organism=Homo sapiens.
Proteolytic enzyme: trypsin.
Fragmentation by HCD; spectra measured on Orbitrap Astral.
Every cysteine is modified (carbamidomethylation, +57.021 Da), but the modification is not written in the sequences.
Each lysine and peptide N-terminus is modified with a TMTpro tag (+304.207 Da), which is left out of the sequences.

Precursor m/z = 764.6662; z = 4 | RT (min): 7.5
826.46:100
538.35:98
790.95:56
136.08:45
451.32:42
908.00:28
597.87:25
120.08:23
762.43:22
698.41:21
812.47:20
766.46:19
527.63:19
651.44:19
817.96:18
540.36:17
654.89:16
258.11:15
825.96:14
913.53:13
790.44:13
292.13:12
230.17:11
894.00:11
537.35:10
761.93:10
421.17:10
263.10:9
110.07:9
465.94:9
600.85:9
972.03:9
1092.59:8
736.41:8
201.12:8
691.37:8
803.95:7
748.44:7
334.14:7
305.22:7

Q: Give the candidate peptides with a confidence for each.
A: KQTIDNSQGAYQEAFDISK (0.99)

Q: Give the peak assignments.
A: F immonium at 120.08, Y immonium at 136.08, int. IS at 201.12, int. QE at 258.11, int. FD at 263.10, int. YQ at 292.13, cleaved tag at 305.22, int. AFD at 334.14, int. YQE at 421.17, y1 at 451.32, y2 at 538.35, b4 2+ at 540.36, b5 2+ at 597.87, y3 at 651.44, b6 2+ at 654.89, b7 2+ at 698.41, b8 2+ at 762.43, y4 at 766.46, b9 2+ at 790.95, b10-NH3 2+ at 817.96, b10 2+ at 826.46, b11 2+ at 908.00, y5 at 913.53, b12 2+ at 972.03

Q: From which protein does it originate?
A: 14-3-3 protein theta (YWHAQ, P27348), residues 139 to 157.